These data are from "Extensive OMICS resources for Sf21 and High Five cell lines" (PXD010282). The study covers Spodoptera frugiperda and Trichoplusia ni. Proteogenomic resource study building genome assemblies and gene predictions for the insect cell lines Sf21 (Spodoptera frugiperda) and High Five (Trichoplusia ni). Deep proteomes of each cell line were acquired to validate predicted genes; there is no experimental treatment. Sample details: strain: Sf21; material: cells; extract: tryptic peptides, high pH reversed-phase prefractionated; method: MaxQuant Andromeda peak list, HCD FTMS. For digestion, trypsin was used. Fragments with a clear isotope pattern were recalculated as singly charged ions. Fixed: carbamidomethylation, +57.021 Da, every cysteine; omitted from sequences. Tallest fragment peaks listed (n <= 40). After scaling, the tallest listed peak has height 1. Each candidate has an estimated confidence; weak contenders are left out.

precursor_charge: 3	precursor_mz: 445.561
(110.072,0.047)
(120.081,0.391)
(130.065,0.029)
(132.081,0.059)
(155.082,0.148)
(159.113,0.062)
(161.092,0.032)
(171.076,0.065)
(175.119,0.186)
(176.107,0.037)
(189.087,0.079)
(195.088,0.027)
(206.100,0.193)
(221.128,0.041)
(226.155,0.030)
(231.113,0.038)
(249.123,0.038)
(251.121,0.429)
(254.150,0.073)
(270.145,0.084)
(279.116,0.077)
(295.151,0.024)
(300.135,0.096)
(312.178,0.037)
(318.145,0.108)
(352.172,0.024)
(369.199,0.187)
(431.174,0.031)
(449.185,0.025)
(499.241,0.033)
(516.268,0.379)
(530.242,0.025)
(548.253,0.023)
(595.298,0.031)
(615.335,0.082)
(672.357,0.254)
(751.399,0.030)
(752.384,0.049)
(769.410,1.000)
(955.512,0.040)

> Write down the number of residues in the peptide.
It has 12 residues.

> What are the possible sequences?
MFTSVPGVFGHR - near certain, 99%

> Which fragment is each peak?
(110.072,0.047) immonium H
(120.081,0.391) immonium F
(130.065,0.029) ?
(132.081,0.059) ?
(155.082,0.148) int. PG
(159.113,0.062) ?
(161.092,0.032) int. TS-CO
(171.076,0.065) int. TS-H2O
(175.119,0.186) y1
(176.107,0.037) ?
(189.087,0.079) int. TS
(195.088,0.027) int. GH
(206.100,0.193) ?
(221.128,0.041) int. FT-CO
(226.155,0.030) ?
(231.113,0.038) int. FT-H2O
(249.123,0.038) int. FT
(251.121,0.429) a2
(254.150,0.073) int. VPG
(270.145,0.084) ?
(279.116,0.077) b2
(295.151,0.024) y2-NH3
(300.135,0.096) ?
(312.178,0.037) y2
(318.145,0.108) ?
(352.172,0.024) a3
(369.199,0.187) y3
(431.174,0.031) ?
(449.185,0.025) b4-H2O
(499.241,0.033) y4-NH3
(516.268,0.379) y4
(530.242,0.025) ?
(548.253,0.023) b5-H2O
(595.298,0.031) int. PGVFGH
(615.335,0.082) y5
(672.357,0.254) y6
(751.399,0.030) ?
(752.384,0.049) y7-NH3
(769.410,1.000) y7
(955.512,0.040) y9

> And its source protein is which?
Importin-5 (LOC118262844, A0A2H1V8C6, Spodoptera frugiperda), residues 163 to 174; number of other genes with the same peptide: 1.

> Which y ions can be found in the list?
y1, y2, y3, y4, y5, y6, y7 and y9.

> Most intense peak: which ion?
The signal at m/z 769.410 corresponds to y7, namely the last 7 residues (PGVFGHR), charge 1+.